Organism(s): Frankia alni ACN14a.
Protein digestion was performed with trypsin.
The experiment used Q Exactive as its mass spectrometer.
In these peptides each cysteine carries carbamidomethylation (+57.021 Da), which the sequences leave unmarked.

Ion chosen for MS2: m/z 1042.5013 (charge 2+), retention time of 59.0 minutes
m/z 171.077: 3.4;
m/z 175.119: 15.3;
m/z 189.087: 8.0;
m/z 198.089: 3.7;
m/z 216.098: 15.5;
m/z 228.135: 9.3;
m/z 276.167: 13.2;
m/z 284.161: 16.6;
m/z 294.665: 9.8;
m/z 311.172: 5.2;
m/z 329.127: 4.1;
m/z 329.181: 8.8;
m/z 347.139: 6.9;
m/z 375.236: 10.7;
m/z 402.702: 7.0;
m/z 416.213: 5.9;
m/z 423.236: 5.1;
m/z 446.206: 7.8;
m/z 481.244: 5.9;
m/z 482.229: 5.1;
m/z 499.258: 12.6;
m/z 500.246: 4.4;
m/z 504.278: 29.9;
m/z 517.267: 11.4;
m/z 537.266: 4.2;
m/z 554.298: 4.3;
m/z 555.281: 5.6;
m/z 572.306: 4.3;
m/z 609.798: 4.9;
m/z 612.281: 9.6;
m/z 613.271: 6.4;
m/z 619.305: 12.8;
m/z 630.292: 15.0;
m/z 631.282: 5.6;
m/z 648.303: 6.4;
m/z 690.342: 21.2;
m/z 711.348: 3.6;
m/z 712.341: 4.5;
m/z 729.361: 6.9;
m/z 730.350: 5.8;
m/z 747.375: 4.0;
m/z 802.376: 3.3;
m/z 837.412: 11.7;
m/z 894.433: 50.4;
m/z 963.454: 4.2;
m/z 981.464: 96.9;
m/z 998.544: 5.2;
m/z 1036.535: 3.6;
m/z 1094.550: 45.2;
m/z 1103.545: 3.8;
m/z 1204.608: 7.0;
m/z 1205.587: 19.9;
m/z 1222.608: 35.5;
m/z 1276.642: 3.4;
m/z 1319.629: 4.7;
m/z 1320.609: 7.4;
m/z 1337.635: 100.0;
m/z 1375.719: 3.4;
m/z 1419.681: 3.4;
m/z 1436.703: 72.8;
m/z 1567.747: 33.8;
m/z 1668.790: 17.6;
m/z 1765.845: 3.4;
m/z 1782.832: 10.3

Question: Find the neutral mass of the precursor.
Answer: With 1.00728 as the proton mass, (m/z − 1.00728) × 2 = 2082.988 Da.

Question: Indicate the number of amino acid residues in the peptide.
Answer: Residue count: 19.

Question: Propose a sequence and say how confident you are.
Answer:
  STINTMVDQLSGFADEVTR: 99%

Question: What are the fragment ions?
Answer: [(175.119, "y1 +R"), (276.167, "y2 +T"), (375.236, "y3 +V"), (504.278, "y4 +E"), (619.305, "y5 +D"), (690.342, "y6 +A"), (837.412, "y7 +F"), (894.433, "y8 +G"), (981.464, "y9 +S"), (1094.550, "y10 +L"), (1222.608, "y11 +Q"), (1337.635, "y12 +D"), (1436.703, "y13 +V"), (1567.747, "y14 +M"), (1668.790, "y15 +T"), (1782.832, "y16 +N"), (189.087, "b2 +ST"), (416.213, "b4 +IN"), (517.267, "b5 +T"), (648.303, "b6 +M"), (747.375, "b7 +V"), (1103.545, "b10 +DQL"), (963.454, "y9-H2O"), (482.229, "y9-H2O++"), (1204.608, "y11-H2O"), (1205.587, "y11-NH3"), (1319.629, "y12-H2O"), (1320.609, "y12-NH3"), (1419.681, "y13-NH3"), (171.077, "b2-H2O"), (284.161, "b3-H2O"), (630.292, "b6-H2O"), (631.282, "b6-NH3"), (729.361, "b7-H2O"), (730.350, "b7-NH3"), (198.089, "int. NT-H2O"), (216.098, "int. NT"), (228.135, "int. IN"), (311.172, "int. TIN-H2O"), (329.127, "int. NTM-H2O"), (329.181, "int. TIN"), (347.139, "int. NTM"), (446.206, "int. NTMV")]

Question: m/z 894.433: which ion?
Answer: mz=894.433; ion=y8; description=the last 8 residues (GFADEVTR), charge 1+

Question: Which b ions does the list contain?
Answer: b2, b4, b5, b6, b7 and b10.

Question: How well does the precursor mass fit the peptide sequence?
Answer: By calculation the m/z is 1042.5019, which means an error of -0.5 ppm.